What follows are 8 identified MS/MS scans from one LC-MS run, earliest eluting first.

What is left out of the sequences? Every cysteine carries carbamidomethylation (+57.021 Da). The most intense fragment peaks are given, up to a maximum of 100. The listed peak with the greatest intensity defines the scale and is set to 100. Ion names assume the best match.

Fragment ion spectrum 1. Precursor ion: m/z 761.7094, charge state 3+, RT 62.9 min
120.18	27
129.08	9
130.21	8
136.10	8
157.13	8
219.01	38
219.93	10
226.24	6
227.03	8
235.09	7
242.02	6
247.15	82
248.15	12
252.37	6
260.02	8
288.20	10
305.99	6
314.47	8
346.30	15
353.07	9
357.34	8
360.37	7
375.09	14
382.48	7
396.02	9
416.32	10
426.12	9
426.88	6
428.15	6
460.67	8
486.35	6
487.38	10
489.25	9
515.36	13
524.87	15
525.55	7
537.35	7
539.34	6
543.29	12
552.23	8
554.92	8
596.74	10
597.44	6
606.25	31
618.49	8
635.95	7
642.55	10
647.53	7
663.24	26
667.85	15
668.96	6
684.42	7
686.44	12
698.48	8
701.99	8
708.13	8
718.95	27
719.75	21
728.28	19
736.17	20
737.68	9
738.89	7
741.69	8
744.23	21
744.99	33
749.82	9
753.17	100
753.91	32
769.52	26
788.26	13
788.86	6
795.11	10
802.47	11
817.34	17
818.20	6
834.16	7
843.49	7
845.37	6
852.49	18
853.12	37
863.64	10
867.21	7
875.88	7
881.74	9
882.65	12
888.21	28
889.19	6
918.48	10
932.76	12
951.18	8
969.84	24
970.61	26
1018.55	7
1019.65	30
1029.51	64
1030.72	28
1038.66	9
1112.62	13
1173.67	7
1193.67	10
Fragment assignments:
| m/z | ion |
|---|---|
| 120.18 | imm F |
| 136.10 | imm Y |
| 157.13 | y1-H2O |
| 219.01 | a2 |
| 247.15 | b2 |
| 288.20 | y2 |
| 346.30 | b3 |
| 416.32 | y3 |
| 515.36 | y9²⁺ |
| 537.35 | b10-H2O²⁺ |
| 596.74 | y10²⁺ |
| 788.26 | y13²⁺ |
| 817.34 | y14²⁺ or b15-H2O²⁺ |
| 852.49 | y15²⁺ |
| 888.21 | y16²⁺ |
| 969.84 | y17²⁺ |
| 1029.51 | y9 |
Interpretation: VFVYAAGGYYYPGKDDTQLR, probability 99%
Modifications: none; Bond coverage: 9 of 19; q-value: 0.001; Species: Methylorubrum extorquens

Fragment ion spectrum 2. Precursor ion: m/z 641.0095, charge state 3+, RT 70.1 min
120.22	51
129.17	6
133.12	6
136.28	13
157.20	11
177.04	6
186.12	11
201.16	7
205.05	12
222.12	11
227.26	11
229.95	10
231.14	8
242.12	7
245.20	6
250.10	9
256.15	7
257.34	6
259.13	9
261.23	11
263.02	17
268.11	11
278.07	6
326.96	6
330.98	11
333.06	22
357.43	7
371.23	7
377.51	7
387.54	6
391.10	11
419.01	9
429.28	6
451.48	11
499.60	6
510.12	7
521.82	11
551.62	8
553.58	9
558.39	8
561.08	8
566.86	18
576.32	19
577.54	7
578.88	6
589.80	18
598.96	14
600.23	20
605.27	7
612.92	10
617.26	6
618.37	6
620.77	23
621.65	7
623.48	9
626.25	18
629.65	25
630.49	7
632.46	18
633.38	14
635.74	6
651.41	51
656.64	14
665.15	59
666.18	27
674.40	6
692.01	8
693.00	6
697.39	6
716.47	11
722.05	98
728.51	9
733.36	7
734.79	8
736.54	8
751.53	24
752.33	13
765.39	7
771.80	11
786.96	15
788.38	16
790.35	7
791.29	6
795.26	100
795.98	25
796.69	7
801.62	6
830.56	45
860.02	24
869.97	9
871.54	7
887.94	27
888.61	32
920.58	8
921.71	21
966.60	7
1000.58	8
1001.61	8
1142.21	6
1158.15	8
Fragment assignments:
| m/z | ion |
|---|---|
| 120.22 | imm F |
| 177.04 | a2 |
| 205.05 | b2 |
| 333.06 | b3 |
| 371.23 | y4-NH3 |
| 576.32 | y6 |
| 578.88 | y11²⁺ |
| 629.65 | y12²⁺ |
| 665.15 | y13²⁺ |
| 765.39 | b7 |
| 788.38 | y8 |
| 795.26 | y15²⁺ |
| 887.94 | y17²⁺ |
| 1000.58 | y10 |
Interpretation: FGQFLATRPDIVGMAAAR, probability 99%
Modifications: none; Bond coverage: 9 of 17; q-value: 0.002; Species: Methylorubrum extorquens

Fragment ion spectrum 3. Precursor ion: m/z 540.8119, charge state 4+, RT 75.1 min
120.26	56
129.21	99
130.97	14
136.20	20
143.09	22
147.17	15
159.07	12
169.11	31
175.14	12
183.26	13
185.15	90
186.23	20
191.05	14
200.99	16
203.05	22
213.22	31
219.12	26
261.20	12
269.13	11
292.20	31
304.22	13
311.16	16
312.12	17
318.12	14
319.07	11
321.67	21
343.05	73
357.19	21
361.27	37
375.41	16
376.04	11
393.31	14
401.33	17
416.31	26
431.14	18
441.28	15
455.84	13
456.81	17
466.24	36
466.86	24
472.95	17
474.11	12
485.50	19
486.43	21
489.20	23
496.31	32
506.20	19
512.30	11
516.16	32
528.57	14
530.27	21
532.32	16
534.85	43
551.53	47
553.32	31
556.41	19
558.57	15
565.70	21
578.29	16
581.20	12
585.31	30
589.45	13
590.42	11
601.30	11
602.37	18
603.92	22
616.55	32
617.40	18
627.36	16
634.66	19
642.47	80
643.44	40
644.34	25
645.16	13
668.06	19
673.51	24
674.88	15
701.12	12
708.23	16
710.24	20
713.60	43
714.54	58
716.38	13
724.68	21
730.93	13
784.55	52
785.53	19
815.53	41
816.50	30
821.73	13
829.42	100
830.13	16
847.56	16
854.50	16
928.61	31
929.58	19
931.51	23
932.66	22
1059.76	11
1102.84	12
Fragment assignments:
| m/z | ion |
|---|---|
| 120.26 | imm F |
| 129.21 | y1-H2O |
| 136.20 | imm Y |
| 147.17 | y1 |
| 185.15 | a2 |
| 213.22 | b2 |
| 466.24 | y10²⁺ |
| 516.16 | y11²⁺ |
| 551.53 | y12²⁺ |
| 553.32 | y17³⁺ |
| 585.31 | y6 |
| 642.47 | y7 |
| 643.44 | y7 iso1 |
| 673.51 | y14²⁺ |
| 713.60 | y8 |
| 724.68 | b13²⁺ |
| 730.93 | y15²⁺ |
| 784.55 | y9 |
| 785.53 | y9 iso1 |
| 815.53 | b7 |
| 829.42 | y17²⁺ |
| 928.61 | b8 |
| 929.58 | b8 iso1 |
| 931.51 | y10 |
Interpretation: IVYKPVDLMAVFAAGGGKPVK, probability 99%
Modifications: none; Bond coverage: 13 of 20; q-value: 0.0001

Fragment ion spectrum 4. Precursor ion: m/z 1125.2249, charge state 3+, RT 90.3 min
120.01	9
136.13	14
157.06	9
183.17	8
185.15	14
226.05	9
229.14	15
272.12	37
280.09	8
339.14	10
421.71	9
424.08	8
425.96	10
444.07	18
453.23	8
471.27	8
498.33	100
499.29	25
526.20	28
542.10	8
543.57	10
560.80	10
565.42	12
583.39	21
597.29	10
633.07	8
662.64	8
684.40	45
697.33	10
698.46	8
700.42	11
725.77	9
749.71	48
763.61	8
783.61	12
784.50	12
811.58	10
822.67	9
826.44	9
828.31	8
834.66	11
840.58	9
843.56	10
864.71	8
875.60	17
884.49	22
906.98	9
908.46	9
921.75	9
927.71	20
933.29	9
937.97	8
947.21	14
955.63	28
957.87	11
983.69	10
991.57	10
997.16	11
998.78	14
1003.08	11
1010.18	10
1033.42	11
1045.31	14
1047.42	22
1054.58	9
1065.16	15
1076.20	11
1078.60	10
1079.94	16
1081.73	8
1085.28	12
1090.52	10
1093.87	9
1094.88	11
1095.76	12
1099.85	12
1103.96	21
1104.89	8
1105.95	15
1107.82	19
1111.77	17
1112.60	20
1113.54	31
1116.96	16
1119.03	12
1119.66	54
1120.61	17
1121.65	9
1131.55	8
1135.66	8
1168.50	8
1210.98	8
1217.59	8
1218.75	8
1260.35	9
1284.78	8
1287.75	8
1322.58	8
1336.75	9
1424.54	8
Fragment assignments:
| m/z | ion |
|---|---|
| 136.13 | imm Y |
| 272.12 | y2 |
| 453.23 | b5-NH3 |
| 498.33 | y4 |
| 499.29 | y4 iso1 |
| 583.39 | b6 |
| 597.29 | y5 |
| 633.07 | b12²⁺ |
| 684.40 | y6 |
| 749.71 | y14²⁺ |
| 783.61 | y7 |
| 884.49 | y8 |
| 908.46 | b9 |
| 955.63 | y9 |
| 1054.58 | y10 |
| 1135.66 | b11 |
| 1336.75 | b26-H2O²⁺ |
Interpretation: ATPSLLDPIQVEAYGSSM[+15.9949]PM[+15.9949]AQVATVSVPEPR, probability 99%
Modifications: oxidation on M18 and oxidation on M20; Bond coverage: 13 of 31; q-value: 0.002; Species: Methylorubrum extorquens

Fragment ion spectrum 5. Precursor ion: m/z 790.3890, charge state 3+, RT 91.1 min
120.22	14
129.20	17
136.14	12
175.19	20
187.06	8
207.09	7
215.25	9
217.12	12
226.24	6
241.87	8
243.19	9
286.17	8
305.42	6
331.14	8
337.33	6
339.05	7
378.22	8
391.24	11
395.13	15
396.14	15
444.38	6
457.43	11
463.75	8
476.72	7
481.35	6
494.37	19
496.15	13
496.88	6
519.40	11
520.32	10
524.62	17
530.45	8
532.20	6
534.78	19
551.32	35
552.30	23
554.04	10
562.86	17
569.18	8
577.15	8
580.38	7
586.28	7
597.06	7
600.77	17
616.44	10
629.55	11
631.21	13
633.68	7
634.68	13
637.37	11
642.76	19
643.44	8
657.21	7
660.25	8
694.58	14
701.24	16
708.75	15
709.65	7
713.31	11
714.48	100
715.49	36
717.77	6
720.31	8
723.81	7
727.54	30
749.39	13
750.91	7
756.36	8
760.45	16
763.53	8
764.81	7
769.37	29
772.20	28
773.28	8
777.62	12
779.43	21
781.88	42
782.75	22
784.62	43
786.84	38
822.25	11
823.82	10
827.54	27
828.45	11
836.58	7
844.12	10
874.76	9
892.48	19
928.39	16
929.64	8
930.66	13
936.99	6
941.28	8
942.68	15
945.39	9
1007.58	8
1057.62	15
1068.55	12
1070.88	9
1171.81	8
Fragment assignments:
| m/z | ion |
|---|---|
| 136.14 | imm Y |
| 175.19 | y1 |
| 378.22 | y3-NH3 |
| 494.37 | y4 |
| 551.32 | y5 |
| 714.48 | y6 |
| 715.49 | y6 iso1 |
| 772.20 | b13²⁺ |
| 784.62 | precursor-H2O³⁺ |
| 827.54 | y7 |
| 1007.58 | b18-H2O²⁺ |
| 1057.62 | y9 |
| 1068.55 | b9 |
Interpretation: FKVTDQSFDMIETLYGVGYR, probability 99%
Modifications: none; Bond coverage: 7 of 19; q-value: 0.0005; Species: Methylorubrum extorquens

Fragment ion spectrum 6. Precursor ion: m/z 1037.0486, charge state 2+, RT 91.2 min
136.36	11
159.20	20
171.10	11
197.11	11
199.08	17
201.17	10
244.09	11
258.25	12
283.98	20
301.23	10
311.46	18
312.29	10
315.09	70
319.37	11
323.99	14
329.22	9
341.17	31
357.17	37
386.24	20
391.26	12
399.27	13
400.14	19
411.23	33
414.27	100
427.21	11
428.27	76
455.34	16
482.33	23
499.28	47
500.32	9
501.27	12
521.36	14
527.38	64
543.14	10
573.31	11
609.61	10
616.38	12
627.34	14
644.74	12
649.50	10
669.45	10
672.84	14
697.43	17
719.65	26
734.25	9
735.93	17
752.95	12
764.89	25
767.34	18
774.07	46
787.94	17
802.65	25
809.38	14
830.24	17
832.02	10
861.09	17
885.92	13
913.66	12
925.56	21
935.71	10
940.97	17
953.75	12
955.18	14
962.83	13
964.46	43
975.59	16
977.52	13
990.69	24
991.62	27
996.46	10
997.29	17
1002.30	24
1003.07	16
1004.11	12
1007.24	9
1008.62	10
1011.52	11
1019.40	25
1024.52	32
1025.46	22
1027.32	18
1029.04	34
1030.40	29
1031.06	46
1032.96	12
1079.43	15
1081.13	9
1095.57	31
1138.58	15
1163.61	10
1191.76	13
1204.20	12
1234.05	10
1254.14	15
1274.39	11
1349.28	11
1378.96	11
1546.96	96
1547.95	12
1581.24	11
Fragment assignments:
| m/z | ion |
|---|---|
| 159.20 | imm W |
| 171.10 | b2 |
| 301.23 | y3-H2O |
| 319.37 | y3 |
| 329.22 | a3 |
| 357.17 | b3 |
| 428.27 | b4 |
| 499.28 | a5 |
| 527.38 | b5 |
| 774.07 | y15²⁺ |
| 990.69 | y9 |
| 1378.96 | y13 |
| 1546.96 | y15 |
| 1547.95 | y15 iso1 |
Interpretation: IGWAVPATSSLNSIEDLATK, probability 90%
Modifications: none; Bond coverage: 7 of 19; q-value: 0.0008

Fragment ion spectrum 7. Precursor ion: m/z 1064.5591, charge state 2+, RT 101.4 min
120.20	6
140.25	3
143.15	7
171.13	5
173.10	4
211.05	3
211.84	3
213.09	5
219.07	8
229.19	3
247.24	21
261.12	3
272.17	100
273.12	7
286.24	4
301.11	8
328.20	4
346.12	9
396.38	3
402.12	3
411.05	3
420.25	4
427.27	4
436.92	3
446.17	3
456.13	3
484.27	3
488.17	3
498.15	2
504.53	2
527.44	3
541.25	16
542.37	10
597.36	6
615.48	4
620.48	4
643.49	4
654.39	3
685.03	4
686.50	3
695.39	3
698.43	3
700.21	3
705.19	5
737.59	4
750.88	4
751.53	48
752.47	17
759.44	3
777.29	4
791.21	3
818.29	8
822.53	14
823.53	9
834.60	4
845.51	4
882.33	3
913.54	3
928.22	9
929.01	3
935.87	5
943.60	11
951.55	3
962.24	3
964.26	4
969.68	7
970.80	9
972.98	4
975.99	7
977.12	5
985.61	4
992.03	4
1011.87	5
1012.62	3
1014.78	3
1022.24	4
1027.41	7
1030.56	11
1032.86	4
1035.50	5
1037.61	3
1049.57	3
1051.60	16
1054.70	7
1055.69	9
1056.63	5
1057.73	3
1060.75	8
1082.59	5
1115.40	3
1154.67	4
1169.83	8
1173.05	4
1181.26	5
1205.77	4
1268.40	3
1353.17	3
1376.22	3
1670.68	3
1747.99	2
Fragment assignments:
| m/z | ion |
|---|---|
| 219.07 | a2 |
| 229.19 | b2-H2O |
| 247.24 | b2 |
| 272.17 | y2 |
| 328.20 | b3-H2O |
| 346.12 | b3 |
| 427.27 | y4-NH3 |
| 541.25 | y5 |
| 654.39 | y6 |
| 751.53 | y7 |
| 752.47 | y7 iso1 |
| 822.53 | y8 |
| 823.53 | y8 iso1 |
| 951.55 | y9-H2O |
| 969.68 | y9 |
| 1055.69 | precursor-H2O²⁺ |
| 1082.59 | y10 |
| 1169.83 | y11 |
Interpretation: FVVLDGNDVSLFAPLPGDPR, probability 99%
Modifications: none; Bond coverage: 10 of 19; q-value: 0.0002; Species: Methylorubrum extorquens

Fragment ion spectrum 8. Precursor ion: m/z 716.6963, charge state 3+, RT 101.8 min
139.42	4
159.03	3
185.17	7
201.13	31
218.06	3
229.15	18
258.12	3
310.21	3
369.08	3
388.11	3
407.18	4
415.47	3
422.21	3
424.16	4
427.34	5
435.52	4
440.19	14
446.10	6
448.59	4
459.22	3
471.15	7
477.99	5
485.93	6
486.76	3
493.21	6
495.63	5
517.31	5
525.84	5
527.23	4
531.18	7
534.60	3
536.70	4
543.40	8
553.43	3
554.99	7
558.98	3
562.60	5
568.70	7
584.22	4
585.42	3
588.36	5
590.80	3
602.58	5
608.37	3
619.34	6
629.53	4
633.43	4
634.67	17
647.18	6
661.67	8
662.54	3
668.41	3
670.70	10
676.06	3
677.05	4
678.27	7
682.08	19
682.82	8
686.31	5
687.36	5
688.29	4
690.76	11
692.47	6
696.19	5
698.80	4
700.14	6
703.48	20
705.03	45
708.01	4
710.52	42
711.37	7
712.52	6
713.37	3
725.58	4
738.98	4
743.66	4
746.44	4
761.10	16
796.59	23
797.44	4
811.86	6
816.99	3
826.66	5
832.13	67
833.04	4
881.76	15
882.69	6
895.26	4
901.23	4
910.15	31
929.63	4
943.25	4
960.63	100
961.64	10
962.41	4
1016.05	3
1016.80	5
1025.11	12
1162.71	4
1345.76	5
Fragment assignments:
| m/z | ion |
|---|---|
| 159.03 | imm W |
| 201.13 | a2 |
| 229.15 | b2 |
| 517.31 | y4 |
| 634.67 | y17-H2O³⁺ or b12-NH3²⁺ |
| 703.48 | y11²⁺ |
| 710.52 | precursor-H2O³⁺ |
| 761.10 | y12²⁺ |
| 796.59 | y13²⁺ |
| 832.13 | y14²⁺ |
| 881.76 | y15²⁺ |
| 910.15 | y16²⁺ |
| 960.63 | y17²⁺ |
| 1025.11 | y18²⁺ |
Interpretation: VETGVAADIIEWFAEEGRR, probability 99%
Modifications: none; Bond coverage: 9 of 18; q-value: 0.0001

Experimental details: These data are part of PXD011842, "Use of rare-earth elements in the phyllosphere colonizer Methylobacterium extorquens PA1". The sample under study is from Methylorubrum extorquens PA1. Recorded for this sample: strain: PA1; material: bacterial cells; setting: in planta (Arabidopsis thaliana phyllosphere). The digesting enzyme was trypsin. Instrument = Orbitrap Fusion; fragmentation = HCD. Fragment tolerance: 0.5 m/z.